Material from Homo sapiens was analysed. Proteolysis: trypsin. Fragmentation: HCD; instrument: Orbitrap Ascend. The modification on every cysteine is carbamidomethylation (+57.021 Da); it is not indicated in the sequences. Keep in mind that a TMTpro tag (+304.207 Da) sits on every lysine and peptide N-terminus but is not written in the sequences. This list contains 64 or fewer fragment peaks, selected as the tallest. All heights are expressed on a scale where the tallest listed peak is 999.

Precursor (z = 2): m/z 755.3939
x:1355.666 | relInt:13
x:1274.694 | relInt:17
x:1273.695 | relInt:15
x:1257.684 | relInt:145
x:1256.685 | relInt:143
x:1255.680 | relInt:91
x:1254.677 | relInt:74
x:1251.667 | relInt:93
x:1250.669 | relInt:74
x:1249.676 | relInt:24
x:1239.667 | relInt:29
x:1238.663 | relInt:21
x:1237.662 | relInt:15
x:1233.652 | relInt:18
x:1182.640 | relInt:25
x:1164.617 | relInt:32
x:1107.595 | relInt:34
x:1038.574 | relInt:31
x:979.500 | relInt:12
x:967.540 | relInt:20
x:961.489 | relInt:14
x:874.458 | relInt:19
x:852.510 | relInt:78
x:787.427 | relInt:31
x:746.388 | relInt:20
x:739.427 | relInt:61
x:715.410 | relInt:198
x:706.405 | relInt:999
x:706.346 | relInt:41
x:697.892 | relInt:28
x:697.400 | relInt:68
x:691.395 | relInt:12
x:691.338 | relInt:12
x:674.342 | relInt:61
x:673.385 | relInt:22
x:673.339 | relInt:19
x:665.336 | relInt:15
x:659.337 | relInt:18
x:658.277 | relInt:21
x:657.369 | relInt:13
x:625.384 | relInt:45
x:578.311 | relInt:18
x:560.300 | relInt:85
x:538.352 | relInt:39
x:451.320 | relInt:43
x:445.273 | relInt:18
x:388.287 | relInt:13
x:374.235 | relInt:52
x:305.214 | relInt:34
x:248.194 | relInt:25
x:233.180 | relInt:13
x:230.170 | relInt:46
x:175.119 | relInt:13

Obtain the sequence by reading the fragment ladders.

At charge 2+, a precursor m/z of 755.3939 gives a neutral mass of 1508.773 Da.

Take water plus a proton (19.018) as the start and read the y series from the C-terminus:
y1 451.320: +432.302 = K(+304.21)
y2 538.352: +87.032 = S
y3 625.384: +87.032 = S
y4 739.427: +114.043 = N
y5 852.510: +113.083 = L/I
y6 967.540: +115.030 = D
y7 1038.574: +71.034 = A
Difference between MH+ and the last y ion: 471.21 = S(+79.97) with the terminal +304.21

Spectrum assigned to S(+79.97)ADINSSK (calc. 1508.773 Da). The mass differences alone cannot distinguish L from I.

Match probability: 99%
Fragment ions:
451.320: y(1)
538.352: y(2)
625.384: y(3)
739.427: y(4)
852.510: y(5)
967.540: y(6)
1038.574: y(7)
658.277: b(3)
445.273: b(2)-H3PO4
560.300: b(3)-H3PO4
673.385: b(4)-H3PO4
787.427: b(5)-H3PO4
874.458: b(6)-H3PO4
961.489: b(7)-H3PO4
706.405: prec-H3PO4²⁺
746.388: prec-H2O²⁺
305.214: tag ion